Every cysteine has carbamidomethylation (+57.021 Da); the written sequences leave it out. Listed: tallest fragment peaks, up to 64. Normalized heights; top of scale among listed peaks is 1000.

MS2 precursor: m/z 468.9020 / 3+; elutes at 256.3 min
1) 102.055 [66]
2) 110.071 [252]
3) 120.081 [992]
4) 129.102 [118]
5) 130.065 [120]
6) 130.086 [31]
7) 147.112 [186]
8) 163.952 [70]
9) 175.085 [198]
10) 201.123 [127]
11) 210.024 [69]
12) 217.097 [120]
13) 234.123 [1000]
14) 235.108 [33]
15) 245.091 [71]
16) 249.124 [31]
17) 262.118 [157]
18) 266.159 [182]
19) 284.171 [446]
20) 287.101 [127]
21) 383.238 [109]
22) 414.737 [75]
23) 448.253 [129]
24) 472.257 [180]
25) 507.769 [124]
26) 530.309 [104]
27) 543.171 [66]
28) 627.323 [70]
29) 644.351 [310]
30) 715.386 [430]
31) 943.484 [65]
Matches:
* NFEADLANFVHK, probability 0.99
Precursor mass error: +0.6 ppm
Intensity explained: 82%
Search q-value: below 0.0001
Organism: Pseudomonas putida
Ions assigned:
1) 102.055 [66] <E immonium>
2) 110.071 [252] <H immonium>
3) 120.081 [992] <F immonium>
4) 129.102 [118] <y1-H2O+>
5) 130.065 [120] <?>
6) 130.086 [31] <y1-NH3+>
7) 147.112 [186] <y1+>
8) 163.952 [70] <?>
9) 175.085 [198] <?>
10) 201.123 [127] <?>
11) 210.024 [69] <?>
12) 217.097 [120] <?>
13) 234.123 [1000] <a2+>
14) 235.108 [33] <?>
15) 245.091 [71] <b2-NH3+>
16) 249.124 [31] <?>
17) 262.118 [157] <b2+>
18) 266.159 [182] <y2-H2O+>
19) 284.171 [446] <y2+>
20) 287.101 [127] <?>
21) 383.238 [109] <y3+>
22) 414.737 [75] <y7++>
23) 448.253 [129] <?>
24) 472.257 [180] <y8++>
25) 507.769 [124] <y9++>
26) 530.309 [104] <y4+>
27) 543.171 [66] <?>
28) 627.323 [70] <y5-NH3+>
29) 644.351 [310] <y5+>
30) 715.386 [430] <y6+>
31) 943.484 [65] <y8+>

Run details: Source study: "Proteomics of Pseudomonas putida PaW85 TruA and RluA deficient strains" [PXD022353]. Sample from Pseudomonas putida KT2440. Recorded for this sample: strain: PaW85 (KT2440 isogenic); material: whole cells; genotype: wild type; medium: M9 glucose + casamino acids; time: mid-log phase. Digestion protease: trypsin. Instrument of acquisition: LTQ Orbitrap XL.